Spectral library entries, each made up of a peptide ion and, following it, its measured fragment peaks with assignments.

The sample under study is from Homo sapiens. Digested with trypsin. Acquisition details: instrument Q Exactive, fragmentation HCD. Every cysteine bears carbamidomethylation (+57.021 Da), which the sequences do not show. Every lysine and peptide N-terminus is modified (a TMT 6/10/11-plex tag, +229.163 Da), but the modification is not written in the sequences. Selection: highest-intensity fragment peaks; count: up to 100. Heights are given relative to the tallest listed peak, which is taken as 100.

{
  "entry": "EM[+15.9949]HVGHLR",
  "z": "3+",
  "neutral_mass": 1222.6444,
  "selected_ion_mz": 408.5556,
  "ions": {"149.023": 12, "158.092": [3, "y1-NH3"], "167.092": [3, "int. GH-CO"], "169.695": 2, "175.119": [47, "y1"], "178.061": 7, "178.337": 2, "181.060": 2, "193.108": 4, "195.088": [28, "int. GH"], "213.135": [6, "y3^2"], "214.167": 2, "230.170": [28, "intact tag"], "230.215": 2, "241.645": [3, "y4^2"], "248.180": 14, "251.150": [4, "int. HL"], "253.627": 2, "263.153": 10, "267.155": 7, "271.998": 2, "273.212": 4, "276.160": 82, "287.328": 3, "288.202": [22, "y2"], "290.158": 14, "294.154": [3, "int. HVG"], "308.158": 45, "322.156": [5, "b3^2"], "331.218": [20, "a1"], "357.693": 4, "359.212": [62, "b1"], "359.233": 4, "387.222": [4, "prec-CH4SO^3"], "387.320": 3, "414.255": 6, "422.736": 6, "425.263": [6, "y3"], "442.250": [63, "b2-CH4SO"], "465.256": [6, "y4-NH3"], "473.327": 3, "482.283": [100, "y4"], "506.248": [24, "b2"], "514.353": 3, "546.312": 4, "551.313": 17, "559.318": 3, "579.310": [26, "b3-CH4SO"], "581.352": [29, "y5"], "615.311": [4, "a3"], "643.308": [14, "b3"], "714.860": 3, "735.402": [4, "b5-CH4SO"], "821.344": 3, "878.029": 4}
}
Conf.: secure, 99%

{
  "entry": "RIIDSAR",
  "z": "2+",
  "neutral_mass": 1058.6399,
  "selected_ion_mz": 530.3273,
  "ions": {"157.108": [2, "y1-H2O"], "158.092": [15, "y1-NH3"], "158.130": 1, "158.136": 1, "159.076": [3, "int. SA"], "173.149": 1, "175.111": 2, "175.119": [61, "y1"], "175.156": 2, "176.159": 5, "188.160": 2, "193.639": 4, "194.082": 1, "211.108": 1, "211.639": 3, "212.103": 3, "228.134": 5, "229.129": [5, "y2-NH3"], "230.113": 2, "230.170": [21, "intact tag"], "236.183": 1, "240.098": 1, "246.156": [3, "y2"], "247.196": 3, "248.180": 7, "284.213": 1, "288.202": 2, "298.151": 1, "306.723": 1, "315.178": [2, "y3-H2O"], "316.161": [3, "y3-NH3"], "325.202": 1, "328.244": 2, "333.188": [84, "y3"], "333.209": 1, "341.250": 1, "344.249": 20, "364.236": [26, "b4^2"], "369.244": 11, "376.275": 4, "386.271": [13, "b1"], "407.753": [2, "b5^2"], "429.272": 4, "431.188": [3, "y4-NH3"], "442.751": 7, "443.274": [3, "b6^2"], "446.186": 2, "448.215": [2, "y4"], "451.265": 3, "451.762": 7, "452.276": 13, "454.333": 4, "471.361": [3, "a2"], "471.754": 1, "482.329": [11, "b2-NH3"], "498.303": 1, "498.815": 1, "499.355": [3, "b2"], "500.311": 19, "506.806": 2, "509.316": 11, "512.808": 6, "515.327": 1, "521.320": [9, "prec-H2O^2"], "521.813": [100, "prec-NH3^2"], "561.298": [4, "y5"], "570.340": 4, "584.443": [4, "a3"], "595.412": [8, "b3-NH3"], "612.438": [5, "b3"], "616.380": 3, "629.466": 6, "638.456": 1, "655.482": 7, "674.383": [15, "y6"], "685.443": 3, "703.409": 10, "710.439": [27, "b4-NH3"], "726.467": 3, "727.466": [44, "b4"], "728.406": 2, "746.423": 4, "769.478": 2, "796.488": [3, "b5-H2O"], "797.471": [10, "b5-NH3"], "813.461": 1, "814.498": [4, "b5"], "832.449": 13, "842.487": 7, "857.540": 8, "860.501": 2, "867.471": 3, "868.510": [3, "b6-NH3"], "884.492": 6, "885.483": 12, "888.500": 3, "901.523": 2, "902.549": 5, "903.546": 6, "943.484": 3}
}
Conf.: secure, 99%

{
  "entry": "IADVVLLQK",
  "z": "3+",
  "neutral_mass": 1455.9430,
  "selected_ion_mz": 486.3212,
  "ions": {"199.181": 5, "230.170": [22, "intact tag"], "243.665": 4, "244.157": [4, "y2-NH3^2"], "248.180": 2, "252.671": [2, "y2^2"], "315.260": [6, "a1"], "343.254": [8, "b1"], "375.274": 2, "376.276": [42, "y1"], "414.292": [5, "b2"], "503.332": 2, "504.334": [48, "y2"], "528.315": 4, "529.318": [100, "b3"], "582.381": 2, "600.393": [7, "y3-NH3"], "617.419": [22, "y3"], "627.394": 3, "628.387": [73, "b4"], "699.461": [6, "a5"], "726.456": 2, "727.455": [50, "b5"], "730.503": [8, "y4"], "840.540": [10, "b6"]}
}
Conf.: secure, 99%

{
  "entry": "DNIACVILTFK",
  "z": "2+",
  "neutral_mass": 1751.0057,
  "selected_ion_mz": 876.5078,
  "ions": {"120.081": [10, "imm F"], "133.043": [2, "imm C(cam)"], "136.076": 2, "158.136": 4, "176.160": 12, "186.153": 2, "188.159": 12, "200.140": [2, "int. NI-CO"], "228.134": [2, "int. NI"], "229.166": 3, "230.170": [96, "intact tag"], "232.075": [2, "int. AC"], "232.112": [2, "int. CV-CO"], "247.197": 4, "248.181": 8, "260.106": [8, "int. CV"], "273.213": 11, "299.171": [2, "int. NIA"], "301.208": 2, "322.185": 2, "331.144": [11, "int. ACV"], "340.143": 2, "345.162": [2, "int. IAC"], "345.197": [58, "b1"], "356.695": 3, "362.223": 3, "366.217": 2, "373.191": [5, "int. CVI"], "375.273": 2, "376.276": [72, "y1"], "388.240": 3, "402.201": 2, "431.245": [26, "a2"], "444.228": [6, "int. IACV"], "446.268": 2, "458.235": 6, "459.207": 2, "459.240": [100, "b2"], "459.274": 3, "460.224": 7, "463.306": 2, "467.263": 4, "523.345": [50, "y2"], "527.305": 3, "532.277": 2, "544.329": [78, "a3"], "557.201": 2, "572.325": [54, "b3"], "580.358": 3, "599.373": 2, "606.384": [2, "y3-H2O"], "615.367": [8, "a4"], "623.386": 3, "624.392": [68, "y3"], "642.356": 2, "643.361": [63, "b4"], "643.415": 2, "654.322": 2, "660.384": 2, "693.437": 3, "712.381": 25, "719.465": [2, "y4-H2O"], "737.476": [59, "y4"], "775.397": [21, "a5"], "783.461": 3, "786.368": [6, "b5-NH3"], "802.389": 3, "803.392": [92, "b5"], "811.451": 14, "850.561": [40, "y5"], "854.490": 2, "867.502": [7, "prec-H2O^2"], "867.998": [11, "prec-NH3^2"], "874.467": [25, "a6"], "885.439": [2, "b6-NH3"], "901.466": 2, "902.460": [78, "b6"], "949.629": [17, "y6"], "952.533": 3, "987.551": [6, "a7"], "997.526": [3, "b7-H2O"], "998.512": [3, "b7-NH3"], "1014.540": 3, "1015.545": [65, "b7"], "1109.659": [24, "y7"], "1128.628": [37, "b8"], "1180.694": [33, "y8"], "1185.668": 3, "1190.676": 2, "1201.682": [3, "a9"], "1211.663": [14, "b9-H2O"], "1229.679": [10, "b9"], "1293.779": [7, "y9"], "1358.735": [2, "b10-H2O"], "1407.824": [7, "y10"], "1522.848": 7, "1576.871": 2, "1594.886": 42, "1597.896": 8, "1649.923": 2}
}
Conf.: secure, 99%

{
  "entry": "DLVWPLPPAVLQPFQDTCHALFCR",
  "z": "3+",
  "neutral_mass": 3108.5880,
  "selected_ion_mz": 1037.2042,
  "ions": {"120.081": [5, "imm F"], "141.102": [3, "int. PA-CO"], "159.092": [8, "imm W"], "167.118": [1, "int. PP-CO"], "169.097": [9, "int. PA"], "175.119": [5, "y1"], "183.149": [5, "int. PL-CO"], "187.087": 3, "195.113": [12, "int. PP"], "208.108": 1, "209.104": [2, "int. HA"], "211.144": [3, "int. PL"], "217.134": [6, "int. PF-CO"], "226.119": [3, "int. QP"], "230.170": [10, "intact tag"], "238.155": 5, "240.171": 3, "242.150": [3, "int. LQ"], "245.129": [3, "int. PF"], "248.181": 3, "266.150": [46, "int. PPA"], "268.166": [11, "int. PAV"], "273.213": 2, "276.135": [3, "int. FQ"], "298.098": [3, "int. CH"], "318.123": [3, "y2-NH3"], "335.150": [5, "y2"], "337.224": 29, "345.197": [23, "b1"], "365.219": [44, "int. PPAV"], "365.242": 1, "372.218": 3, "373.187": [4, "int. QPF"], "376.276": 7, "381.250": [3, "int. PAVL"], "406.747": 4, "420.746": 6, "430.287": [10, "a2"], "450.308": 9, "458.282": [40, "b2"], "470.183": [1, "int. TCHA"], "473.329": 7, "478.303": [15, "int. PPAVL"], "482.218": [12, "y3"], "488.214": [3, "int. PFQD"], "495.330": 8, "509.308": [2, "int. PAVLQ"], "525.813": 3, "529.355": [12, "a3"], "556.351": 3, "557.350": [100, "b3"], "595.303": [10, "y4"], "606.362": [13, "int. PPAVLQ"], "614.372": 3, "645.772": [4, "y10-NH3^2"], "666.340": [12, "y5"], "679.433": 1, "699.439": 8, "711.425": 9, "715.435": [12, "a4"], "725.417": [3, "b4-H2O"], "727.821": [4, "y11^2"], "742.426": 2, "743.430": [91, "b4"], "776.349": [5, "y12^2"], "803.399": [11, "y6"], "831.370": [3, "y13-H2O^2"], "831.867": [4, "y13-NH3^2"], "840.483": [26, "b5"], "886.352": 4, "925.571": [14, "a6"], "931.518": 1, "952.567": 3, "953.567": [73, "b6"], "957.394": 7, "963.429": [6, "y7"], "1033.635": 3, "1064.478": [23, "y8"], "1068.418": 1, "1070.479": 3, "1079.525": 3, "1179.506": [10, "y9"], "1217.542": 2, "1289.556": [1, "y10-H2O"], "1290.543": [3, "y10-NH3"], "1307.561": [6, "y10"], "1395.587": 2, "1454.634": [6, "y11"], "1460.683": 3, "1491.661": 3, "1534.659": [4, "y12-NH3"], "1551.684": [50, "y12"], "1661.736": [2, "y13-H2O"], "1662.720": [9, "y13-NH3"], "1679.756": [3, "y13"], "1680.743": 5, "1792.819": [5, "y14"], "1962.948": [2, "y16"], "2059.995": [2, "y17"], "2880.972": 5}
}
Conf.: secure, 99%